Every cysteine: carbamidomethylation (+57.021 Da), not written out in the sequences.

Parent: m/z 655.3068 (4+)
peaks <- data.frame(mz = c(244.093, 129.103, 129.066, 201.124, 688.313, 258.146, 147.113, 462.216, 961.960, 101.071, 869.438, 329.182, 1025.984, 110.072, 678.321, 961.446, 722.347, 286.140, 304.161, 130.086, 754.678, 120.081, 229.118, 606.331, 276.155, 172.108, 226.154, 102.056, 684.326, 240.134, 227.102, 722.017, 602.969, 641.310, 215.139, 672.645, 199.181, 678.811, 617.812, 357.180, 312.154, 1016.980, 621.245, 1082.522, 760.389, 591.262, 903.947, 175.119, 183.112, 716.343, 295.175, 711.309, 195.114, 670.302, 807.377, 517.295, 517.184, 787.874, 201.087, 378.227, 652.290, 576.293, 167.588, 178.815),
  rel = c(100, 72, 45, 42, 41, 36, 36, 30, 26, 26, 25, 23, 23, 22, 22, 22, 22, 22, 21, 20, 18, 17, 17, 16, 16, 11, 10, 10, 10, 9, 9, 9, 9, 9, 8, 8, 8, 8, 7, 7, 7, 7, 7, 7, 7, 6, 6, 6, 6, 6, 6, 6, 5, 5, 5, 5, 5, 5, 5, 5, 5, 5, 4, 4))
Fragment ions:
147.113  y1 +K
276.155  y2 +E
462.216  y4 +GE
591.262  y5 +E
688.313  y6 +P
678.811  y12++
869.438  y15++ +PKR
754.678  y19+++
129.066  b2 +AG
244.093  b3 +D
357.180  b4 +L
129.103  y1-H2O
130.086  y1-NH3
258.146  y2-H2O
670.302  y6-H2O
903.947  y16-H3PO4++
1025.984  y18-H3PO4++
1082.522  y19-H3PO4++
101.071  a2
329.182  a4
201.087  EA internal
201.124  DL-CO internal
226.154  PK internal
227.102  PE internal
229.118  DL internal
286.140  GDL internal
102.056  immonium E
Likeliest peptide: AGDLLEDS[Phospho]PKRPKEAENPEGEEK
Estimated confidence: 99%
Modifications: phosphorylation on S8; Formula: C106H173N30O45P; Calculated monoisotopic mass: 2617.1909 Da; Backbone bonds with an ion: 10 of 22; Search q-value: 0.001; Protein match: Hepatoma-derived growth factor (HDGF, P51858); Position in protein: 158-180; Organism: Homo sapiens; Stretches of unproven order: A1-G2, L5-S8, P9-R11, P12-N17, G20-E21

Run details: The sample was sourced from Homo sapiens. Experimental condition: health: multiple myeloma; strain: MM.1S; extract: phosphopeptide enrichment (Fe3+-IMAC). The proteins underwent trypsin digestion. Run on Q Exactive Plus, fragmented with HCD.